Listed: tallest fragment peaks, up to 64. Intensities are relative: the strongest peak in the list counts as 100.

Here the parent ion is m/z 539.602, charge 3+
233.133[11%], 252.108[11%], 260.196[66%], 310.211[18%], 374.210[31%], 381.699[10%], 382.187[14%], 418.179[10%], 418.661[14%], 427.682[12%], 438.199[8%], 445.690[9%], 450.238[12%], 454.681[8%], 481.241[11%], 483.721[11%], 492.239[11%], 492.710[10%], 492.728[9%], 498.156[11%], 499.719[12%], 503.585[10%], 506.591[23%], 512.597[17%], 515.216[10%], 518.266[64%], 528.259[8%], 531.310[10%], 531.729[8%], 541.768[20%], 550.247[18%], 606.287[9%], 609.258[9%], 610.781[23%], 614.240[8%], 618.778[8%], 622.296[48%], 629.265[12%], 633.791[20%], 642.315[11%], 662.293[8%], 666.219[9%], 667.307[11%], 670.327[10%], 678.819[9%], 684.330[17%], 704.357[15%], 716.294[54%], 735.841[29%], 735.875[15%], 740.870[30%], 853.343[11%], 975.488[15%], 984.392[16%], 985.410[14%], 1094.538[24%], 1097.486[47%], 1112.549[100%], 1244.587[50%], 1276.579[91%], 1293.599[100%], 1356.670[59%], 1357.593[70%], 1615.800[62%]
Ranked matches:
1. M[Oxidation]LLMHSNNREDIK 99%
PTMs: oxidation on M1
Monoisotopic mass: 1615.7810 Da
Share of listed intensity explained: 43%
Bonds covered: 6 of 12
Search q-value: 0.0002
Protein: Elongation factor G (fusA, B8H414)
Position in protein: 355-367
Organism: Caulobacter vibrioides
Order taken from the database: M1-L2, S6-D11
Peak annotations: 233.13 a(2) | 260.20 y(2) | 310.21 b(3)-CH4SO | 374.21 b(3) | 518.27 p-CH4SO 3+ | 622.30 y(10) 2+ | 642.32 b(5) | 670.33 y(11)-NH3 2+ | 735.84 b(12) 2+ | 975.49 y(8) | 1094.54 y(9)-H2O | 1112.55 y(9) | 1293.60 b(11)-CH4SO | 1356.67 y(11) | 1357.59 b(11)

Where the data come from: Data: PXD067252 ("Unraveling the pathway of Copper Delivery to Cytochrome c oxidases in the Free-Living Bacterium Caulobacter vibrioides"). Biological source: Caulobacter vibrioides NA1000. Washed cell pellets lysed by pressure disruption with 0.01% SDS; FASP with DTT/iodoacetamide and overnight trypsin digestion; nanoElute C18 25 cm nano-LC coupled to timsTOF Pro, DDA-PASEF, Mascot search. Recorded for this sample: strain: NA1000; material: whole cells. The proteins were cleaved with trypsin. For these measurements the instrument was timsTOF Pro.